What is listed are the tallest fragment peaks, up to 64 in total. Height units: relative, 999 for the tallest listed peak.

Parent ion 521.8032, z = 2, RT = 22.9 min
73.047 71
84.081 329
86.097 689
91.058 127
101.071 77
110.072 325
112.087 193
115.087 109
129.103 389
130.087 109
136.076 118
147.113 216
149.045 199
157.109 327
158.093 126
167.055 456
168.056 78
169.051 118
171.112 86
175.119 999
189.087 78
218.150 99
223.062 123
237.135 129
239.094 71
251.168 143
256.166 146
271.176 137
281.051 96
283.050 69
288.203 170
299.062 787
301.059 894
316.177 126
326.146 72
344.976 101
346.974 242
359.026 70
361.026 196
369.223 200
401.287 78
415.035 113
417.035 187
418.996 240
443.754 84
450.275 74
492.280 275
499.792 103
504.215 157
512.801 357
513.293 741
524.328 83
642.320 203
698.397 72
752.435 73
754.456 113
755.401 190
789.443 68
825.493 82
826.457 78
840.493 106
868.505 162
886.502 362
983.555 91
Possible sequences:
- RPTASELLR, high
Calculated mass: 1041.5931 Da | Error: -1.2 ppm | Bonds covered: 5 of 8 | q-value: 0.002 | Protein: non-specific serine/threonine protein kinase (FRAAL4415, Q0RHH0) | Position in protein: 254-262 | Species: Frankia alni | Observed mass: 1041.592 Da
Fragment annotation:
73.047 71 ?
84.081 329 ?
86.097 689 Imm-L/I
91.058 127 ?
101.071 77 ?
110.072 325 ?
112.087 193 Imm-R-NH3
115.087 109 ?
129.103 389 ?
130.087 109 ?
136.076 118 ?
147.113 216 ?
149.045 199 ?
157.109 327 y1-H2O
158.093 126 y1-NH3
167.055 456 ?
168.056 78 ?
169.051 118 ?
171.112 86 ?
175.119 999 y1
189.087 78 ?
218.150 99 ?
223.062 123 ?
237.135 129 b2-NH3
239.094 71 ?
251.168 143 ?
256.166 146 ?
271.176 137 y2-NH3
281.051 96 ?
283.050 69 ?
288.203 170 y2
299.062 787 ?
301.059 894 ?
316.177 126 ?
326.146 72 ?
344.976 101 ?
346.974 242 ?
359.026 70 ?
361.026 196 ?
369.223 200 ?
401.287 78 y3
415.035 113 ?
417.035 187 ?
418.996 240 ?
443.754 84 y8++
450.275 74 ?
492.280 275 ?
499.792 103 ?
504.215 157 ?
512.801 357 prec-H2O++
513.293 741 prec-NH3++
524.328 83 ?
642.320 203 b6
698.397 72 ?
752.435 73 ?
754.456 113 ?
755.401 190 b7
789.443 68 y7
825.493 82 ?
826.457 78 ?
840.493 106 ?
868.505 162 ?
886.502 362 y8
983.555 91 ?

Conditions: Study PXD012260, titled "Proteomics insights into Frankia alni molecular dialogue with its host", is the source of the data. Sample source (organism): Frankia alni ACN14a. Sample conditions: strain: ACN14a. Protease used: trypsin. The mass spectrometer used for acquisition was Q Exactive.